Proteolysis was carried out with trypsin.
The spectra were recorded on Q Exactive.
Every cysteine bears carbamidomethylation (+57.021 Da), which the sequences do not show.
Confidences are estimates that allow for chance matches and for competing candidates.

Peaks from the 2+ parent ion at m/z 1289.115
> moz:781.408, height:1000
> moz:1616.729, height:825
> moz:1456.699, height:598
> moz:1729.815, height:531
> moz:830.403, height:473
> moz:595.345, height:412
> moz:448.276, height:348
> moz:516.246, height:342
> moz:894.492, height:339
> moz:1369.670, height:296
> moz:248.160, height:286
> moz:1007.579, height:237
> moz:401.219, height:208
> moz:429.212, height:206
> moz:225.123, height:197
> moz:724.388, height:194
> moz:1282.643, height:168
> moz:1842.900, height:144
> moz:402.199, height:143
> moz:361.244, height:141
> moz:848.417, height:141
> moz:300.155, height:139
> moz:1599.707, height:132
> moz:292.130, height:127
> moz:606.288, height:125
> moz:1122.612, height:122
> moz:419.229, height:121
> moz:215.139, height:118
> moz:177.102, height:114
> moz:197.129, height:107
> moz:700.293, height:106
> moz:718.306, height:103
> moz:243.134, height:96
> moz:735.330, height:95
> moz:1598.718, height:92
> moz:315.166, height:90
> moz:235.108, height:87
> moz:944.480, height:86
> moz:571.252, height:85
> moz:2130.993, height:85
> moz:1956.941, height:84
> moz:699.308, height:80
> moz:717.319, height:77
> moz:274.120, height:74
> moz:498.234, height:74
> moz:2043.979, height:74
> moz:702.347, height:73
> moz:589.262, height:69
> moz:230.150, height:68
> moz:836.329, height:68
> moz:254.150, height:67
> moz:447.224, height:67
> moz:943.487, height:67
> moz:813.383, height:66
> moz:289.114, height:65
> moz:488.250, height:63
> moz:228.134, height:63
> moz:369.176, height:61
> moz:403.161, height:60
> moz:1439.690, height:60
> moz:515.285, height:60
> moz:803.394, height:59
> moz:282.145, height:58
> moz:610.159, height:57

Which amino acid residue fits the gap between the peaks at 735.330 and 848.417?
The peaks are 113.087 apart, matching leucine or isoleucine (L/I) with residue mass 113.084.

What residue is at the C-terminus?
Lysine (K)

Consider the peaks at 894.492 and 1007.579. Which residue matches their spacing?
Observed difference: 113.087. Matching residue: leucine or isoleucine (L/I). Residue mass: 113.084.

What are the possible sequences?
ELGFSSNLLCSSCDLLGEFSLTK
Chance of being right: 0.99

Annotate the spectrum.
215.139 [a2], 225.123 [b2-H2O], 228.134 [internal NL], 230.150 [y2-H2O], 235.108 [internal FS], 243.134 [b2], 248.160 [y2], 274.120 [internal LC], 282.145 [b3-H2O], 289.114 [internal SSN], 292.130 [internal GFS], 300.155 [b3], 315.166 [internal SNL], 361.244 [y3], 402.199 [internal SSNL], 419.229 [a4], 429.212 [b4-H2O], 447.224 [b4], 448.276 [y4], 516.246 [b5-H2O], 595.345 [y5], 717.319 [b7-H2O], 718.306 [b7-NH3], 724.388 [y6], 735.330 [b7], 781.408 [y7], 830.403 [b8-H2O], 848.417 [b8], 894.492 [y8], 943.487 [b9-H2O], 944.480 [b9-NH3], 1007.579 [y9], 1122.612 [y10], 1282.643 [y11], 1369.670 [y12], 1456.699 [y13], 1598.718 [y14-H2O], 1599.707 [y14-NH3], 1616.729 [y14], 1729.815 [y15], 1842.900 [y16], 1956.941 [y17], 2043.979 [y18], 2130.993 [y19]

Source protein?
Selenoprotein F (A0A8C4GHH0), residues 33 to 55.

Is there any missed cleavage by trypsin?
No.